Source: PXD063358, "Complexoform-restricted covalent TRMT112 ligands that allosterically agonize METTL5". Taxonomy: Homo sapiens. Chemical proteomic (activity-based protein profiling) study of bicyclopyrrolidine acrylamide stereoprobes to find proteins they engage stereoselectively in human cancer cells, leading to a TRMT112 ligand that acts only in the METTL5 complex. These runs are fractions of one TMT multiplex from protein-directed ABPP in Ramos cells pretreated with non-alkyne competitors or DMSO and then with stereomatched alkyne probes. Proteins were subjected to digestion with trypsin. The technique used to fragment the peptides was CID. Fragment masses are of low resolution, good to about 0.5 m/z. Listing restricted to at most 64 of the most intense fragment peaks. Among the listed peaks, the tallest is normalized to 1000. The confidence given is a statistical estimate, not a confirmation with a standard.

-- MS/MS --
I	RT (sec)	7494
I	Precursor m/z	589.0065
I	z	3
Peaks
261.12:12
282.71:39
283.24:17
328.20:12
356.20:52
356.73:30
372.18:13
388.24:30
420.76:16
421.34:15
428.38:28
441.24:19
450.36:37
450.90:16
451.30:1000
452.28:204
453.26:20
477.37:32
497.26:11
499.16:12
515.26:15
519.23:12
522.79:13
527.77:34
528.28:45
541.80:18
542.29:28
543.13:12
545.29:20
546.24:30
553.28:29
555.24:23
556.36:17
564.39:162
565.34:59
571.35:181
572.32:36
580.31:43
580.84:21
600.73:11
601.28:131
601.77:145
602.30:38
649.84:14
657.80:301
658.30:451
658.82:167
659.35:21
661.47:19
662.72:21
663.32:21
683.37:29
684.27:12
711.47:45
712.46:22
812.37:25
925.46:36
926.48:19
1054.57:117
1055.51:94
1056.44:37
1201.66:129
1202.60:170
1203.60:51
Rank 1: VDLLNQEIEFLK[TMTpro]
Chance of being right: 99%
Elemental formula: C75[13C]7H134N16[15N]2O24; Theoretical neutral mass: 1763.9994 Da; Explained intensity: 61%; Observed mass: 1763.998 Da
Marked peaks: 451.30 -> y1 | 658.30 -> b11^2+ | 452.28 -> y1 isotope | 564.39 -> y2 | 601.77 -> b10^2+ | 1201.66 -> b10 | 1054.57 -> b9 | 1055.51 -> b9 isotope | 565.34 -> y2 isotope | 356.20 -> y3^2+ | 711.47 -> y3 | 282.71 -> y2^2+ | 925.46 -> b8 | 527.77 -> b9^2+ | 477.37 -> y5^2+ | 683.37 -> b6 | 542.29 -> y6^2+ | 812.37 -> b7 | 555.24 -> b5 | 712.46 -> y3 isotope | 926.48 -> b8 isotope | 684.27 -> b6 isotope